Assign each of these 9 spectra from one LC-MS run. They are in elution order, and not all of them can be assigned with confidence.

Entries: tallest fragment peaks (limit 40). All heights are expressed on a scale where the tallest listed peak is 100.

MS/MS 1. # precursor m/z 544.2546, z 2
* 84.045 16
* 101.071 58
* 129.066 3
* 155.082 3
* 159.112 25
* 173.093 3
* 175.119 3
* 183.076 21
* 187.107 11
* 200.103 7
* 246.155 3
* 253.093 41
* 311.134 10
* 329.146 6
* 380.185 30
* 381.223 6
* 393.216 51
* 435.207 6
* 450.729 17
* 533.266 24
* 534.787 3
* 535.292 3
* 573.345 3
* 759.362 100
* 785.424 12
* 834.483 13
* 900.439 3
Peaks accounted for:
mz,ion
175.119,y1+
246.155,y2+
533.266,y5+
759.362,y7+
380.185,y7++
329.146,b3+
435.207,y8-H2O++
183.076,b2-H2O+
311.134,b3-H2O+
173.093,a2+
200.103,int AQ
84.045,imm(E-H2O)
101.071,imm(Q)
Peptide: EAQPEGTEAR (medium)

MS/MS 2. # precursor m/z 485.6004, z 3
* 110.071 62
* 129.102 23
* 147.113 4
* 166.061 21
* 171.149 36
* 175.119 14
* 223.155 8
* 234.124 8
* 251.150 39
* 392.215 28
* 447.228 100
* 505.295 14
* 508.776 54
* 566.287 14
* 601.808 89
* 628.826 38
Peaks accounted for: no assignments
Peptide: not identified

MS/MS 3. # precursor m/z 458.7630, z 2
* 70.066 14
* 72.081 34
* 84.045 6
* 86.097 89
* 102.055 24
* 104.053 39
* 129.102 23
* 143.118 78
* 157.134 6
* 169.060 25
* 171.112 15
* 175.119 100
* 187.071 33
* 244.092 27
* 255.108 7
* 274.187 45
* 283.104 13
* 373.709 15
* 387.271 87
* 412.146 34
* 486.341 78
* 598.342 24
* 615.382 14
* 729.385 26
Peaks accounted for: no assignments
Peptide: unassigned

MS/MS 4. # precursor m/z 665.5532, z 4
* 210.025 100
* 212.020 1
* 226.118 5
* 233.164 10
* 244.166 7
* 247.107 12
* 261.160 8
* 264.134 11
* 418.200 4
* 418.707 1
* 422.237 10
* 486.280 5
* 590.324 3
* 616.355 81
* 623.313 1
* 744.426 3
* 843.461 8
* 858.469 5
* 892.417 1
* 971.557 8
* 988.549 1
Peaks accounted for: no assignments
Peptide: no confident match

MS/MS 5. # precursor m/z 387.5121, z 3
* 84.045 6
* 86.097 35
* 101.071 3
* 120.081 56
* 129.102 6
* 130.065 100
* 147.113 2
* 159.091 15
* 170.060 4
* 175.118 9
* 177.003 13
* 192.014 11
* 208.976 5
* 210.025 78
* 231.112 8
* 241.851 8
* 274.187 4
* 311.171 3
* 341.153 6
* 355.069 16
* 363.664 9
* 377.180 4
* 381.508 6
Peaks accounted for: no assignments
Peptide: no confident match

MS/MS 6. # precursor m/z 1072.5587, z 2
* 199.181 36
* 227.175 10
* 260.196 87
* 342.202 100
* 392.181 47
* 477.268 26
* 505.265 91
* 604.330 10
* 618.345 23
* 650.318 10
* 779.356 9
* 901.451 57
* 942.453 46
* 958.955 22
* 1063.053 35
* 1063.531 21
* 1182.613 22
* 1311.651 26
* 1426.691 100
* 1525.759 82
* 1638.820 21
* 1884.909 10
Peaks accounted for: no assignments
Peptide: not identified

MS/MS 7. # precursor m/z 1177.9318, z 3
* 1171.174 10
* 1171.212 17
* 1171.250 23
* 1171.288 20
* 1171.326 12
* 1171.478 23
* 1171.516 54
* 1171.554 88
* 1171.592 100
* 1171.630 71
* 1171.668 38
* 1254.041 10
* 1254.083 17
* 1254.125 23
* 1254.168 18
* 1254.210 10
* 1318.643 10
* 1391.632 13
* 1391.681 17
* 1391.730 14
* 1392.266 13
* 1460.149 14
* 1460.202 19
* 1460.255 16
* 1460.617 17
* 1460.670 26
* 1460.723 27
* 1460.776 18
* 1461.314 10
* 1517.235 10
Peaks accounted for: no assignments
Peptide: unknown

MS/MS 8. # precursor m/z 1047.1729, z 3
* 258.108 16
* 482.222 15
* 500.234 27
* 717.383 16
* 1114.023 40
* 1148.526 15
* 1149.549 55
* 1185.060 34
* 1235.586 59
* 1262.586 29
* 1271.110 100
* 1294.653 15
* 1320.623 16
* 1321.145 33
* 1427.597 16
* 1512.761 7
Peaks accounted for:
mz,ion
1294.653,y13+
1114.023,y22++
1149.549,y23++
1185.060,y24++
1235.586,y25++
1271.110,y26++
1320.623,y27++
500.234,b4+
1262.586,y26-NH3++
482.222,b4-H2O+
258.108,int EQ
Peptide: EIEQVATAANEMSATALDVAHNASQAAQAAR (low)

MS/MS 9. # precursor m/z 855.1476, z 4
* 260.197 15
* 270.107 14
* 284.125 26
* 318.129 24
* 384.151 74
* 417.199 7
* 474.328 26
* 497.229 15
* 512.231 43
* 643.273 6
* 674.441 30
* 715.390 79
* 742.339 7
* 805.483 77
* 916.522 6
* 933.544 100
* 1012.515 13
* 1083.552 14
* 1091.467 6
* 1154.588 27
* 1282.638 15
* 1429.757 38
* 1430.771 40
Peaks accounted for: no assignments
Peptide: none found

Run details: The biological source of the sample is Pseudomonas putida KT2440. Experimental condition: strain: PaW85 (KT2440 isogenic); material: whole cells; genotype: truA deletion; medium: M9 glucose + casamino acids; time: mid-log phase. The digesting enzyme was trypsin. Tandem mass spectra were obtained on LTQ Orbitrap XL.